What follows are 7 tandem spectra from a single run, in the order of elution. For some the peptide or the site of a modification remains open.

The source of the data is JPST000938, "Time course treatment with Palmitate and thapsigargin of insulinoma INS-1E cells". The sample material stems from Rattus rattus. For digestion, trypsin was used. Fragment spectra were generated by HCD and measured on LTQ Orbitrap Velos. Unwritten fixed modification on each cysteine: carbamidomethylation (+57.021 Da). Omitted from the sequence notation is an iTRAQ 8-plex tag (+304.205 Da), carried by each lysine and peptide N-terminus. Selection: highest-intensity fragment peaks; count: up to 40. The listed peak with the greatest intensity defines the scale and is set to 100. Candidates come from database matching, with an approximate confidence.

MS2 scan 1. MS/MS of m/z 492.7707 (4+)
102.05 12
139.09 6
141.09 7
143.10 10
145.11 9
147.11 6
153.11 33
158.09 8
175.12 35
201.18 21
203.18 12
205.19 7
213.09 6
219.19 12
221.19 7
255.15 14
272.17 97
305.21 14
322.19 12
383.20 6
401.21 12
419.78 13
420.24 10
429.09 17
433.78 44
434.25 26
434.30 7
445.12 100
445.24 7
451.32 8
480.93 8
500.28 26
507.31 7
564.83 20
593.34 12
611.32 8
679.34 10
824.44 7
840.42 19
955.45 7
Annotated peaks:
immonium E: 102.05
y1-NH3: 158.09
y1: 175.12
internal-T[Dehydrated]E: 213.09
y2-NH3: 255.15
y2: 272.17
cleaved tag: 305.21
y3-H2O: 383.20
y3: 401.21
b2++: 433.78
b1: 434.25
y4: 500.28
b3++: 507.31
b4++: 564.83
b5++: 593.34
y5-H2O: 611.32
y8: 840.42
y9: 955.45
Best hit: EKFDGAT[Dehydrated]EVEPR (confidence 0.50) / EKFDGATE[Dehydrated]VEPR (confidence 0.40)
These differ only in where the modification sits.
From protein: Protein Wnt-4 (Wnt4, Q9QXQ5) | Observed mass: 1967.054 Da

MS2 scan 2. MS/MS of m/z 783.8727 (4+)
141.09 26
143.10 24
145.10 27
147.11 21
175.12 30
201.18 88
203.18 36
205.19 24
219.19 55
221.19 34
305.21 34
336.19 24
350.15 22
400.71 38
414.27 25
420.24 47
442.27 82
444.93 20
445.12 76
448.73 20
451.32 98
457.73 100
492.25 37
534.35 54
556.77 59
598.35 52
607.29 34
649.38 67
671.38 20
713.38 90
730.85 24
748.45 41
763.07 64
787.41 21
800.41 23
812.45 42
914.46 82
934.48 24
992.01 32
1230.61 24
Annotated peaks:
cleaved tag: 305.21
b3++: 336.19
b4++: 400.71
a1: 414.27
b1: 442.27
b5-H2O++: 448.73
y1: 451.32
b5++: 457.73
y2-CH4SO: 534.35
y2: 598.35
y3-CH4SO: 649.38
b3: 671.38
y3: 713.38
y4-CH4SO: 748.45
b4: 800.41
y4: 812.45
b5: 914.46
Best hit: HTQENCETWGVN[Deamidated]GETGTLVDM[Oxidation]K at M+1 (confidence 0.75) / something else (confidence 0.25)
Observed mass: 3131.462 Da (M+1 peak)

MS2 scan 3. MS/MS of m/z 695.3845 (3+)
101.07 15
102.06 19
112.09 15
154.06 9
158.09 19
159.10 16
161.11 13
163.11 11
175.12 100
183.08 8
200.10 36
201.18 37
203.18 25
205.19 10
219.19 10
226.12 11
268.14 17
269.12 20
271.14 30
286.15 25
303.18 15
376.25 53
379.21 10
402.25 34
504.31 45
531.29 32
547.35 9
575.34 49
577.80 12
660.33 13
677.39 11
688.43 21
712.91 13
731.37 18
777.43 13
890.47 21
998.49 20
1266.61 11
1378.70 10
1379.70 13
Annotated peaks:
immonium Q: 101.07
immonium E: 102.06
immonium R-NH3: 112.09
y1-NH3: 158.09
y1: 175.12
internal-QA: 200.10
y2-NH3: 286.15
y2: 303.18
b1: 376.25
y3: 402.25
b2: 504.31
y4: 531.29
a3: 547.35
b3: 575.34
y10++: 577.80
y5: 660.33
b10++: 677.39
b4: 688.43
b11++: 712.91
y6: 731.37
b12++: 777.43
y9: 998.49
y11-NH3: 1266.61
y12-H2O: 1378.70
y12-NH3: 1379.70
Best hit: AQALLERD[Dehydrated]GLAEEVQR (confidence 0.85) / something else (confidence 0.15)
Calculated mass: 2083.1329 Da | From protein: Alpha-internexin (Ina, P23565) | Observed mass: 2083.132 Da

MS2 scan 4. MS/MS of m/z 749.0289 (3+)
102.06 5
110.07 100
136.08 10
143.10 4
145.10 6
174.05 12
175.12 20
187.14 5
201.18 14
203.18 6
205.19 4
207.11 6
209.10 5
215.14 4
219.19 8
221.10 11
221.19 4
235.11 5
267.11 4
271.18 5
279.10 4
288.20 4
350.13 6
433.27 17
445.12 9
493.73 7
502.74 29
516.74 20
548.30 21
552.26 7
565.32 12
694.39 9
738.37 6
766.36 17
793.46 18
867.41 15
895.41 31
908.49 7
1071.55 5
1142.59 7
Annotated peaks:
immonium E: 102.06
immonium H: 110.07
immonium Y: 136.08
y1: 175.12
internal-TI-CO: 187.14
internal-AY-CO: 207.11
internal-HA: 209.10
internal-TI: 215.14
internal-AY: 235.11
internal-EH: 267.11
y2-NH3: 271.18
internal-YD: 279.10
y2: 288.20
internal-AYD: 350.13
b1: 433.27
b5++: 516.74
b2: 548.30
b6++: 552.26
y6: 694.39
a3: 738.37
b3: 766.36
y7: 793.46
a4: 867.41
b4: 895.41
y8: 908.49
y9: 1071.55
y10: 1142.59
Best hit: QDW[Dioxidation]EHAAYDVSFATIR (confidence 0.90)
Calculated mass: 2244.0754 Da | Observed mass: 2244.065 Da

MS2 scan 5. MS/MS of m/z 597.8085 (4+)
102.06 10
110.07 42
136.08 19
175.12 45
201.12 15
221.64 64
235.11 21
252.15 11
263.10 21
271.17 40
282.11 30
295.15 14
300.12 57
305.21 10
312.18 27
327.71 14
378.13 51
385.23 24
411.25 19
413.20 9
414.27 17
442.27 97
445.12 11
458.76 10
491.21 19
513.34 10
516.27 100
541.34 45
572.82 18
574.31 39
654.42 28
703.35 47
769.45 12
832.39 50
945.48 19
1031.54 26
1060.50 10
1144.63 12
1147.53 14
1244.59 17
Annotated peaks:
immonium E: 102.06
immonium H: 110.07
immonium Y: 136.08
y1: 175.12
b1++: 221.64
internal-N[Deamidated]F-CO: 235.11
internal-N[Deamidated]F: 263.10
b2++: 271.17
internal-PSD-H2O: 282.11
y2-NH3: 295.15
internal-PSD: 300.12
cleaved tag: 305.21
y2: 312.18
b3++: 327.71
internal-N[Deamidated]FD: 378.13
b4++: 385.23
y3: 411.25
internal-DLPS: 413.20
a1: 414.27
b1: 442.27
b5++: 458.76
internal-IN[Deamidated]FD: 491.21
a2: 513.34
b6++: 516.27
b2: 541.34
b7++: 572.82
y4: 574.31
b3: 654.42
y5: 703.35
b4: 769.45
y6: 832.39
y7: 945.48
b6: 1031.54
y8: 1060.50
b7: 1144.63
y9: 1147.53
y10: 1244.59
Best hit: HVIN[Deamidated]FDLPSDIEEYVHR (confidence 0.99)
Calculated mass: 2387.2064 Da | Observed mass: 2387.205 Da

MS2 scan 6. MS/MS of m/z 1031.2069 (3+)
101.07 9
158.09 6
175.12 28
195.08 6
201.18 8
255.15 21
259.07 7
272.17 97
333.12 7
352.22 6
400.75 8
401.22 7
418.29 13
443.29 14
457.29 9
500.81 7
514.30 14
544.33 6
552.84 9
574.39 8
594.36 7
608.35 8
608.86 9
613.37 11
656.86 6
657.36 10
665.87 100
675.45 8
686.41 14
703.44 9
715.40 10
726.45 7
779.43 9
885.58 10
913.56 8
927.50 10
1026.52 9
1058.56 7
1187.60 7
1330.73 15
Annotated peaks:
immonium Q: 101.07
y1-NH3: 158.09
y1: 175.12
y2-NH3: 255.15
y2: 272.17
internal-NW[Dioxidation]: 333.12
b3++: 352.22
b4++: 400.75
y3: 401.22
b1: 418.29
b5++: 457.29
b6++: 500.81
y4: 514.30
b7++: 544.33
b2: 574.39
b8++: 608.35
b8++ iso1: 608.86
y5: 613.37
b9-H2O++: 656.86
b9-NH3++: 657.36
b9++: 665.87
a3: 675.45
b3-NH3: 686.41
b3: 703.44
b10++: 715.40
y6: 726.45
b11++: 779.43
a5: 885.58
b5: 913.56
y7-NH3: 927.50
y8: 1058.56
y9: 1187.60
b9: 1330.73
Best hit: LREPLSSQDVQM[Oxidation]VTENW[Dioxidation]LVLEPR (confidence 0.90)
Calculated mass: 3090.5963 Da | From protein: Coiled-coil and C2 domain-containing protein 1B (Cc2d1b, Q5FVK6) | Observed mass: 3090.599 Da

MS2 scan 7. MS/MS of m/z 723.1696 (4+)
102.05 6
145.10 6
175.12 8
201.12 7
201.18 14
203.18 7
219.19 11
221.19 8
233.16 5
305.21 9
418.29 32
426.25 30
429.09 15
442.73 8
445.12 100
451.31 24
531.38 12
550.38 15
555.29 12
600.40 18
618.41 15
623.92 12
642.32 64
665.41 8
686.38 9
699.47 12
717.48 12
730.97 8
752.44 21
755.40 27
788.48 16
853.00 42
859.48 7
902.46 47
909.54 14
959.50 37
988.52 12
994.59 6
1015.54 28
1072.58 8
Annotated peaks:
immonium E: 102.05
y1: 175.12
internal-LS: 201.12
cleaved tag: 305.21
b1: 418.29
y4: 426.25
b2: 531.38
y5: 555.29
b3-H2O: 600.40
b3: 618.41
b6++: 623.92
y6: 642.32
b4-H2O: 699.47
b4: 717.48
b8++: 730.97
y7: 755.40
b9++: 788.48
b10++: 853.00
internal-PKVDD: 859.48
b11++: 909.54
y9: 959.50
internal-PKVDDE: 988.52
b13++: 994.59
y10: 1072.58
Best hit: ILSVPKVDDEILGFISEAT[Dehydrated]PR (confidence 0.80) / something else (confidence 0.20)
Observed mass: 2888.649 Da